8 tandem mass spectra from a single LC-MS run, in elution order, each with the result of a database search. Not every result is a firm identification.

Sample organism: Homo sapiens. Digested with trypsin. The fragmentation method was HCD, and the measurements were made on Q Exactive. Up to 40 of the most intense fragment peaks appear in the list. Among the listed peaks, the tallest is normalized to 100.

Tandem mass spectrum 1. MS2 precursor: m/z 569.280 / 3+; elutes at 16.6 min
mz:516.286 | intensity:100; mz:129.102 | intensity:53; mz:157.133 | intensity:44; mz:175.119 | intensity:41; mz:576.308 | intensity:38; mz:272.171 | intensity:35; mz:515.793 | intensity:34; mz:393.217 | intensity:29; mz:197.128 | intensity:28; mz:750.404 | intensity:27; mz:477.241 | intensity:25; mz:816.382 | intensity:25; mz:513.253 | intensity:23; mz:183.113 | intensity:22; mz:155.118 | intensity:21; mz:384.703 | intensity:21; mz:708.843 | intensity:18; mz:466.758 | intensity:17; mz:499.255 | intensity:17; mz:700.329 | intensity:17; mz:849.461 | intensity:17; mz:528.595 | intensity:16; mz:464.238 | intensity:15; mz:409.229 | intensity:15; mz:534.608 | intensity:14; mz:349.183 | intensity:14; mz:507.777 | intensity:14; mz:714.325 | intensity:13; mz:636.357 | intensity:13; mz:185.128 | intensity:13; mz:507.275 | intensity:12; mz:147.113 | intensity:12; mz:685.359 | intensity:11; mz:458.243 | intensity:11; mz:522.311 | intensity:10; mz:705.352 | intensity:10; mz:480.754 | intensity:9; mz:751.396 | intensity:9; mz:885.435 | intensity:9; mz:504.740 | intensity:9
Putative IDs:
1. ALSRQEM[+57.0215]QEVQSSR, probability 0.75
Peaks accounted for: a2 at 157.133, y1 at 175.119, b2 at 185.128, y3 at 349.183, y4 at 477.241, y5 at 576.308, b6 at 685.359, y6 at 705.352, y7-NH3 at 816.382

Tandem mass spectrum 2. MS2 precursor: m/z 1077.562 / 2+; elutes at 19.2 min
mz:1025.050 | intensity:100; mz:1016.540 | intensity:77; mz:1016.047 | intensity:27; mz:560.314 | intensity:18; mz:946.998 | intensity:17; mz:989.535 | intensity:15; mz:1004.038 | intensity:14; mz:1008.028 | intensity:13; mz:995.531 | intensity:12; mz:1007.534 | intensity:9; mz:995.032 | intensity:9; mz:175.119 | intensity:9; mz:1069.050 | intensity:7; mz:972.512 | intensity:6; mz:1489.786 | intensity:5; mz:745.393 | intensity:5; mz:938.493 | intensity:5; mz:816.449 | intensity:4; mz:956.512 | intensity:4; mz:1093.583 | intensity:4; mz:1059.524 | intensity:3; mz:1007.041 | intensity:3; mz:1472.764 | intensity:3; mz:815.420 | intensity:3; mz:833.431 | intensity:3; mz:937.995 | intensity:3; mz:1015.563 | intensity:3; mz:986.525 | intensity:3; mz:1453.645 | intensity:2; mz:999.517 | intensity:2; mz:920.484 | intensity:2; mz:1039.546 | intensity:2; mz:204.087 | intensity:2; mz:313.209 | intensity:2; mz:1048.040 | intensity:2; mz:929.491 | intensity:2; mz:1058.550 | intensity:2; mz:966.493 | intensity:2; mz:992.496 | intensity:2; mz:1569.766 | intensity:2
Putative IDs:
1. RRQEQIQAM[+57.0215]PLADSQAVR, probability 0.20
2. [+57.0215]-RRQEQIQAMPLADSQAVR, probability 0.15
The site of the modification is ambiguous.
Peaks accounted for under the best match: y1 at 175.119, b2 at 313.209, y5 at 560.314, y9 at 956.512, y17++ at 999.517, prec-NH3++ at 1069.050

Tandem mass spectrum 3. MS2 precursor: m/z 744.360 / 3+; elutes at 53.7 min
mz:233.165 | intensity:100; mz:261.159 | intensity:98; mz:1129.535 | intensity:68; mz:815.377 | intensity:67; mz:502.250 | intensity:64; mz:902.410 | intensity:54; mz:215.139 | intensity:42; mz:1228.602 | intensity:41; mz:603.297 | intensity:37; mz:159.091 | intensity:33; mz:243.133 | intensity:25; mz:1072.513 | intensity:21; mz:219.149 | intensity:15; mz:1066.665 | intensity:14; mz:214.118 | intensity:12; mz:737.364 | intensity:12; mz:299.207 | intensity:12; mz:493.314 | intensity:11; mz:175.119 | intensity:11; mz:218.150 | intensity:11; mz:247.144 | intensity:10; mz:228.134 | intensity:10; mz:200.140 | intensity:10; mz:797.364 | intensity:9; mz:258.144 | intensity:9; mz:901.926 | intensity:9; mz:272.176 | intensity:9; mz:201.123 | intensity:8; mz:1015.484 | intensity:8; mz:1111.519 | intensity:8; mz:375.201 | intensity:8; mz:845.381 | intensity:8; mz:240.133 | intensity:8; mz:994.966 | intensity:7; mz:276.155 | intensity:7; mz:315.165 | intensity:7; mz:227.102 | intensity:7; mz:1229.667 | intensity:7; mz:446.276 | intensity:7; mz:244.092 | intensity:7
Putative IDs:
1. IEWLESH[+57.0215]QDADIEDFKAK, probability 0.25
Peaks accounted for: imm W at 159.091, y2-H2O at 200.140, y2-NH3 at 201.123, a2 at 215.139, y2 at 218.150, b2 at 243.133, y4 at 493.314, y12++ at 737.364, y14++ at 845.381, y15++ at 901.926, y16++ at 994.966

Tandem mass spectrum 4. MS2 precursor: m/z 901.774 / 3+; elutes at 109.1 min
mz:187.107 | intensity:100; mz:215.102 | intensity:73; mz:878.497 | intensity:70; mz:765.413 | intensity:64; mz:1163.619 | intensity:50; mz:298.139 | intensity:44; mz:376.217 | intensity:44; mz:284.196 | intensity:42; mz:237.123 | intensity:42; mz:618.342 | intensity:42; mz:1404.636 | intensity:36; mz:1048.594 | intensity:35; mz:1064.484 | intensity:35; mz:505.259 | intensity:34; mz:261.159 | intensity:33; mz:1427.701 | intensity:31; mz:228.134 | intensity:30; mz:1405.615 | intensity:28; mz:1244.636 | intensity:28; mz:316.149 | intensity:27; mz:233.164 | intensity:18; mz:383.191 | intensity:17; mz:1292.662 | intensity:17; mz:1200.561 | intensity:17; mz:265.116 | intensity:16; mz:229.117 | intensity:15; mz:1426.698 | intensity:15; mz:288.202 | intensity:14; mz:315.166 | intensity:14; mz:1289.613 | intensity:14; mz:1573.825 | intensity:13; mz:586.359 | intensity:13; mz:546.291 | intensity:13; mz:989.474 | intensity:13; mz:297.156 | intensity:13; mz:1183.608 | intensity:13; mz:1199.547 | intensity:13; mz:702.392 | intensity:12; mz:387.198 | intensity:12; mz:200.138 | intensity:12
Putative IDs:
1. DVTYEEAKQFAEEN[+0.9840]GLLFLEASAK, probability 0.90
Bond coverage: 11 of 23
Peaks accounted for: a2 at 187.107, y2-H2O at 200.138, b2 at 215.102, internal-LF-CO at 233.164, internal-TY-CO at 237.123, internal-LF at 261.159, internal-TY at 265.116, internal-GLL at 284.196, b3-H2O at 298.139, b3 at 316.149, y4 at 376.217, y5 at 505.259, y6 at 618.342, y7 at 765.413, y8 at 878.497, y10 at 1048.594, b9 at 1064.484, y11 at 1163.619, y12 at 1292.662

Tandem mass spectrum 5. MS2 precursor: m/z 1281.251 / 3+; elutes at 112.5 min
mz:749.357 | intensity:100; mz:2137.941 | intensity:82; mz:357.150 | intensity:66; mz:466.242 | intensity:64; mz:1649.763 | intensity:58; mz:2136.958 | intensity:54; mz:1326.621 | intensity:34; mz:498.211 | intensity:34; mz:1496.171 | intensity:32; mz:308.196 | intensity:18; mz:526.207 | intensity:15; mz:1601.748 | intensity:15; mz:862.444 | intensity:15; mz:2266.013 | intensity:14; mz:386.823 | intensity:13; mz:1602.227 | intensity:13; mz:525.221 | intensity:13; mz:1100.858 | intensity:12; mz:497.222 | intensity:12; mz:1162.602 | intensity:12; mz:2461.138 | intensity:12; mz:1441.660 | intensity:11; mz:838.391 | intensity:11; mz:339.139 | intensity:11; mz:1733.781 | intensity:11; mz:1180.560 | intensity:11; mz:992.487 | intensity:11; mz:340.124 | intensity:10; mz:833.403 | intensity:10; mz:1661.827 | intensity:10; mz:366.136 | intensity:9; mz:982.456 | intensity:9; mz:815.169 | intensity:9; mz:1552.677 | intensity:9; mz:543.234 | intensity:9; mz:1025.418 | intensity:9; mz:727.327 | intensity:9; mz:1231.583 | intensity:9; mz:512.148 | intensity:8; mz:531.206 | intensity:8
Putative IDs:
1. QNNWPPLPSWC[+57.0215]PVKPC[+57.0215]FYQDFSTEIPADYQR at M+1, probability 0.45
2. QNNWPPLPSWC[+57.0215]PVKPC[+57.0215]FYQ[+0.9840]DFSTEIPADYQR, probability 0.40
A deamidated peptide is hard to tell from a heavier isotope of the unmodified one.
Peaks accounted for under the best match: internal-PPL at 308.196, b3-H2O at 339.139, b3-NH3 at 340.124, b3 at 357.150, y3 at 466.242, b4-H2O at 525.221, b4-NH3 at 526.207, internal-PSWC[+57.0215] at 531.206, b4 at 543.234, internal-PSWC[+57.0215]PV at 727.327, y6 at 749.357, b7-NH3 at 833.403, y7 at 862.444, y11 at 1326.621, y12 at 1441.660, y24++ at 1496.171, y13-NH3 at 1552.677, y27++ at 1649.763, y28-H2O++ at 1733.781, y17 at 2136.958, y20 at 2461.138

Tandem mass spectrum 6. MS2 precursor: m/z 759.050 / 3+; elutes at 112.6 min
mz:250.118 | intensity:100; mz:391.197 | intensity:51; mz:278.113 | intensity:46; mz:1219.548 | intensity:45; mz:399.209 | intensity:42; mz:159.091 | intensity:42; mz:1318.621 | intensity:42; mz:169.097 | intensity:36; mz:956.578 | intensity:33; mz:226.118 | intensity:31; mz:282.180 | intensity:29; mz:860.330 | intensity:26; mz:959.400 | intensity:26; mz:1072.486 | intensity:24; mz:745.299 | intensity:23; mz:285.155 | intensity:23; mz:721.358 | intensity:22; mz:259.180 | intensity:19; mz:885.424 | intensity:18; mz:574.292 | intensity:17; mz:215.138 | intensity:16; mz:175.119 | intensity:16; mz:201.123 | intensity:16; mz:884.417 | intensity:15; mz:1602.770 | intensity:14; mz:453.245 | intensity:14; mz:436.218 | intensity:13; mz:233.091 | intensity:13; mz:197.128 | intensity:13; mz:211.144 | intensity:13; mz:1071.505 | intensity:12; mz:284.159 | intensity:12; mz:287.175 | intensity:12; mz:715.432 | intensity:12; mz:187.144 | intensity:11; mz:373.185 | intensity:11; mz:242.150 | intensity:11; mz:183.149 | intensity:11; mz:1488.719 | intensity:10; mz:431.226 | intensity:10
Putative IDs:
1. [+57.0215]-APVQPQQSPAAAPGGTDEKPSGK, probability 0.35
Peaks accounted for: b2 at 226.118, y8++ at 431.226, b4-NH3 at 436.218, b4 at 453.245

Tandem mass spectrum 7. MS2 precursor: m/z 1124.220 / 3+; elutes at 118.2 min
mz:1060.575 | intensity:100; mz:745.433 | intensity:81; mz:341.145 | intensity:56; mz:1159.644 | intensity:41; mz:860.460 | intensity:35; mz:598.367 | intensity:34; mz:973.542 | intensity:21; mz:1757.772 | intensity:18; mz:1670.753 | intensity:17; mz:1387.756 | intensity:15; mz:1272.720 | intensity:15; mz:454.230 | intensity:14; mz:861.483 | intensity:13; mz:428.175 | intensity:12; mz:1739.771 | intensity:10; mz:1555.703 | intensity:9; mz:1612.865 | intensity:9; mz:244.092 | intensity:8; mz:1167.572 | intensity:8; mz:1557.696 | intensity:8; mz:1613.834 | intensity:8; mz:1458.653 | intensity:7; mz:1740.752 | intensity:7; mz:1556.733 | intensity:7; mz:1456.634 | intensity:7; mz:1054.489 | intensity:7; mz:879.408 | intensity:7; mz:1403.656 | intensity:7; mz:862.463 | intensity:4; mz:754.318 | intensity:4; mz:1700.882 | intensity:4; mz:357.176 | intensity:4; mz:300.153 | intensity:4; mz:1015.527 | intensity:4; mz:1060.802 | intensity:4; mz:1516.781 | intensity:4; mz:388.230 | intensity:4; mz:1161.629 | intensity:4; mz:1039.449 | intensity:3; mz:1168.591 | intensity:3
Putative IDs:
1. LGEGQFGEVHLC[+57.0215]EVDSPQDLVSLDFPLNVR at M+1, probability 0.85
2. LGEGQFGEVHLC[+57.0215]EVDSPQ[+0.9840]DLVSLDFPLNVR, probability 0.05
A deamidated peptide is hard to tell from a heavier isotope of the unmodified one.
Bond coverage: 17 of 29
Peaks accounted for under the best match: internal-QD at 244.092, b3 at 300.153, internal-PQD at 341.145, b4 at 357.176, y3 at 388.230, internal-DSPQ at 428.175, internal-PQDL at 454.230, y5 at 598.367, y6 at 745.433, y7 at 860.460, y8 at 973.542, b10 at 1054.489, y9 at 1060.575, y10 at 1159.644, b11 at 1167.572, y11 at 1272.720, y12 at 1387.756, b13 at 1456.634, b14 at 1555.703, y14 at 1612.865, b15 at 1670.753, b16-H2O at 1739.771, b16-NH3 at 1740.752, b16 at 1757.772

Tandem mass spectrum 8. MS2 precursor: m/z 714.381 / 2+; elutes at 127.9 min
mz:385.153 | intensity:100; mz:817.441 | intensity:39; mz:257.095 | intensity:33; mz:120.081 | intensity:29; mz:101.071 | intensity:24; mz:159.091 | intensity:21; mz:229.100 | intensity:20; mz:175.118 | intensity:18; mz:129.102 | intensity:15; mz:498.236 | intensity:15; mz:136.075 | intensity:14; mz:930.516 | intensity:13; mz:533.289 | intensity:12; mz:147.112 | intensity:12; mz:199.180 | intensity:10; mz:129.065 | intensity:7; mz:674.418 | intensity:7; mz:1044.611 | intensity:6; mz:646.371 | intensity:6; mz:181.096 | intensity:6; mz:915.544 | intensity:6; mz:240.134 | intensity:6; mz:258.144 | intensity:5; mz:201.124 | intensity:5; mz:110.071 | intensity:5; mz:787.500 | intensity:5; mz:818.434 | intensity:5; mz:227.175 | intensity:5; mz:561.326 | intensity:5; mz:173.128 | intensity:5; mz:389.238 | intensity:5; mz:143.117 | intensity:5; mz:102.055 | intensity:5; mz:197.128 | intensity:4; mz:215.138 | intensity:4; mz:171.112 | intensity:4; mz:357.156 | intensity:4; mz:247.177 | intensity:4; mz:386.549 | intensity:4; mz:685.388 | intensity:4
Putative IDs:
1. C[+39.9949]LQLLGNLGSLEK, probability 0.75
Peaks accounted for: imm Q at 101.071, imm E at 102.055, y1-H2O at 129.102, internal-LG-CO at 143.117, y1 at 147.112, internal-LG at 171.112, internal-SL-CO at 173.128, internal-LL-CO at 199.180, internal-SL at 201.124, internal-LL at 227.175, a2 at 229.100, b2 at 257.095, y2-H2O at 258.144, a3 at 357.156, b3 at 385.153, y3 at 389.238, b4 at 498.236, y5 at 533.289, y6 at 646.371, y8 at 817.441, y9 at 930.516